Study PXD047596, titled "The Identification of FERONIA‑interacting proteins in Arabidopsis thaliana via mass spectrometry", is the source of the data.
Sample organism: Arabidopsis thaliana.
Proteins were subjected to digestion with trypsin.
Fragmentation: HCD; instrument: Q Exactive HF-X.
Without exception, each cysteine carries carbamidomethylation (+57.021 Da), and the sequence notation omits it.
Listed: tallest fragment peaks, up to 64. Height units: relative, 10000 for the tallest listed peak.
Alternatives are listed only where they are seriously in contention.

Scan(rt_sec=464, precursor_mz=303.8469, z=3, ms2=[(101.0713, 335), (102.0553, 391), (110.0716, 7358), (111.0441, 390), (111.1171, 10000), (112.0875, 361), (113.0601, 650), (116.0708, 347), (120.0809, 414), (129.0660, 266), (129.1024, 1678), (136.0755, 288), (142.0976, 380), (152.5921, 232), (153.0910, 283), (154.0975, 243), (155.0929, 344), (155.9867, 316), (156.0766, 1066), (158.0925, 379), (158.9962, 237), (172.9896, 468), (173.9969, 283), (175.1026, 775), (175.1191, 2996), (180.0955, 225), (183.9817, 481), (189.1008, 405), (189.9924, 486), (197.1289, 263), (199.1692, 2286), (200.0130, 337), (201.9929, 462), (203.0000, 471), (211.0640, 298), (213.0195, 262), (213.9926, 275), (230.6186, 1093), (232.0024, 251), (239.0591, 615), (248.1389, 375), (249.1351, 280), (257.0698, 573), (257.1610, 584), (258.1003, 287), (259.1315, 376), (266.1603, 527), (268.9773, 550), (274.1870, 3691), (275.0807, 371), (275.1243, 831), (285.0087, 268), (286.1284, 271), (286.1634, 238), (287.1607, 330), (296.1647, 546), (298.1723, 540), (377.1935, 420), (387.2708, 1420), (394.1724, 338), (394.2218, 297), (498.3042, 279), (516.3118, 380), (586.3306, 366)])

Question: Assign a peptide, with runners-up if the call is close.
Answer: HKQEIVR
Confidence: very likely
Other contenders: -

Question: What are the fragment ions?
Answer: 175.1191 = y1+, 274.1870 = y2+, 387.2708 = y3+, 516.3118 = y4+, 266.1603 = b2+, 394.2218 = b3+, 158.0925 = y1-NH3+, 257.1610 = y2-NH3+, 498.3042 = y4-H2O+, 249.1351 = b2-NH3+, 377.1935 = b3-NH3+, 189.1008 = b3-NH3++, 298.1723 = precursor-NH3+++, 101.0713 = Imm-Q, 102.0553 = Imm-E, 110.0716 = Imm-H, 112.0875 = Imm-R-NH3

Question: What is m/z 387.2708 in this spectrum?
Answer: m/z 387.2708 corresponds to y3+, i.e. the last 3 residues (IVR), charge 1+.